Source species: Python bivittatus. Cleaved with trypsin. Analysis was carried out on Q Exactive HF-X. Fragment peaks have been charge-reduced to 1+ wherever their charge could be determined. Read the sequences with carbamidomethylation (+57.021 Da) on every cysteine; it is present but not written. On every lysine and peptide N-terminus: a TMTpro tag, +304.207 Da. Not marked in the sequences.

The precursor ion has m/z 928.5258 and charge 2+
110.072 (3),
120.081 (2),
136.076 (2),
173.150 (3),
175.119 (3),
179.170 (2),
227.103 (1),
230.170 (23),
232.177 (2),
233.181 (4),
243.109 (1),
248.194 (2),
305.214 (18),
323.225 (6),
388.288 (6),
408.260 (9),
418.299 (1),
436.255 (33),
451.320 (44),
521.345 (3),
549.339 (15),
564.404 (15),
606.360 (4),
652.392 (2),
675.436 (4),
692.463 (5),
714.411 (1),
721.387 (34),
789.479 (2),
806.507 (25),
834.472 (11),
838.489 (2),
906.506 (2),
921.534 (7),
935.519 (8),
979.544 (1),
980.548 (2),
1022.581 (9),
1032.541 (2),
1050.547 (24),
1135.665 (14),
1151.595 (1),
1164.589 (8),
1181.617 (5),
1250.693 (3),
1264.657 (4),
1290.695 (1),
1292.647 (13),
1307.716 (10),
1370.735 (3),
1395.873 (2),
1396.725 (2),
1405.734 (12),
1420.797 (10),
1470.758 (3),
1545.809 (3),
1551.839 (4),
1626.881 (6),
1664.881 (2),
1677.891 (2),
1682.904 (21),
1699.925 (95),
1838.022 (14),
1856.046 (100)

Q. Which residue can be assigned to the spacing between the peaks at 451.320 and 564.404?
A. A residue mass of 113.084, that of leucine or isoleucine (L/I), matches the observed gap of 113.084.

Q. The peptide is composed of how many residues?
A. Its length is 11 residues.

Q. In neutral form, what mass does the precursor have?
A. It is 1855.037 Da, since (m/z − 1.00728) × 2 gives that value.

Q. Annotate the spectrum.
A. 243.109 is internal-NQ | 305.214 is cleaved tag | 408.260 is a1 | 436.255 is b1 | 451.320 is y1 | 521.345 is a2 | 549.339 is b2 | 564.404 is y2 | 606.360 is b3 | 675.436 is y3-17 | 692.463 is y3 | 721.387 is b4 | 789.479 is y4-17 | 806.507 is y4 | 834.472 is b5 | 921.534 is y5 | 935.519 is b6 | 1022.581 is y6 | 1032.541 is b7-18 | 1050.547 is b7 | 1135.665 is y7 | 1164.589 is b8 | 1250.693 is y8 | 1264.657 is a9 | 1290.695 is y9-17 | 1292.647 is b9 | 1307.716 is y9 | 1405.734 is b10 | 1420.797 is y10 | 1856.046 is precursor

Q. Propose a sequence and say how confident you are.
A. MLGDLTDNQLK
Chance of being right: 99%

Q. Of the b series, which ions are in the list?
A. b1, b2, b3, b4, b5, b6, b7, b8, b9 and b10.

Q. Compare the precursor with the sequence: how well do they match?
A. From the calculated m/z, 928.5258, an error of 0.0 ppm follows.